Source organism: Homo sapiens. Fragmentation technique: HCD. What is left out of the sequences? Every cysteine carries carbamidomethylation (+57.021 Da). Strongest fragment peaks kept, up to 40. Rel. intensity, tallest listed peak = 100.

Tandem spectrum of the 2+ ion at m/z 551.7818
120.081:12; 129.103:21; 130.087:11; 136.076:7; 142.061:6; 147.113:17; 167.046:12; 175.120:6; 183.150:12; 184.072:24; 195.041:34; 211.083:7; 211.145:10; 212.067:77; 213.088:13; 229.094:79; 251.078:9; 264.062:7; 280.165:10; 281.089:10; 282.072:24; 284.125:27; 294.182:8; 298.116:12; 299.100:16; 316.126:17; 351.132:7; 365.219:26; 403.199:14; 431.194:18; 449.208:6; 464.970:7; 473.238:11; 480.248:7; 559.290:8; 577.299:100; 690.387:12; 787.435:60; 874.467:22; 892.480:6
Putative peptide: NNSPLPDAFK
Certainty: high
Other possibilities: nothing close
PTMs: none | Formula: C49H75N13O16 | Theoretical neutral mass: 1101.5455 Da | Error: +3.2 ppm | Intensity explained: 75% | Bond coverage: 8 of 9 | Protein match: High affinity cationic amino acid transporter 1 (SLC7A1, P30825) | Precursor neutral mass: 1101.549 Da | Residues whose order the peaks leave open: none
Ions assigned: y5 577.299, b2 229.094, b2-17 212.067, y7 787.435, internal PDA 284.125, y3 365.219, y8 874.467, y1-18 129.103, internal PDAF 431.194, y1 147.113, b3 316.126, b3-17 299.100, internal PD 213.088, internal PL-28 183.150, F immonium 120.081, b3-18 298.116, y6 690.387, y1-17 130.087, internal PL 211.145, y5-18 559.290, y2 294.182, y4 480.248, b2-18 211.083